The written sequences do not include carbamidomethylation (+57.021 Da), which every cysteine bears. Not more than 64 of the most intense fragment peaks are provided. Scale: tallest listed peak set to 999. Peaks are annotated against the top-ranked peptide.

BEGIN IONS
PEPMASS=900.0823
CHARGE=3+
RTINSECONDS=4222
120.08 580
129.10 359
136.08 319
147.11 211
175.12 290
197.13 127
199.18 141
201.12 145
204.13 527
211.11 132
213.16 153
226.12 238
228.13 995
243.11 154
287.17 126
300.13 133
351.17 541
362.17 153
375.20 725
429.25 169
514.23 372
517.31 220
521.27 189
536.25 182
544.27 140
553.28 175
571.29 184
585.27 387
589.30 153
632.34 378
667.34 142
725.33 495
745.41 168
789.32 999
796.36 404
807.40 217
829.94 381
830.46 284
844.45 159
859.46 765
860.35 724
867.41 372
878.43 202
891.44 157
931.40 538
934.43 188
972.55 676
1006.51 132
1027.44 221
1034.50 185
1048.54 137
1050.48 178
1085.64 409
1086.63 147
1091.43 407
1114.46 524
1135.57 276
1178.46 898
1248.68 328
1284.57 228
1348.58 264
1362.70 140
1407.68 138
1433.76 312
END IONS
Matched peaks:
147.11 y1
204.13 y2
351.17 y3
514.23 y4
585.27 y5
789.32 y7
860.35 y8
931.40 y9
1091.43 y10
1178.46 y11
1348.58 y13
228.13 b2
375.20 b3
589.30 b5
807.40 b7
1407.68 b14
129.10 y1-H2O
287.17 y3-CH4SO
521.27 y5-CH4SO
725.33 y7-CH4SO
796.36 y8-CH4SO
867.41 y9-CH4SO
1027.44 y10-CH4SO
1114.46 y11-CH4SO
1284.57 y25-NH3++
211.11 b2-NH3
571.29 b5-H2O
1034.50 b10-H2O
201.12 int(SL)
243.11 int(GQG)
362.17 int(FVD)
120.08 immonium F
136.08 immonium Y
Best candidate: LNFVDFATGSLGQGLSCAAGM(+15.99)AYM(+15.99)GK (99%)
PTMs: oxidation on M21 and oxidation on M24 | Molecular formula: C116H180N30O38S3 | Monoisotopic mass: 2697.2237 Da | Precursor mass error: +0.5 ppm | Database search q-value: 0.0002

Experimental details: Protease: trypsin. The peptide ions were fragmented by HCD.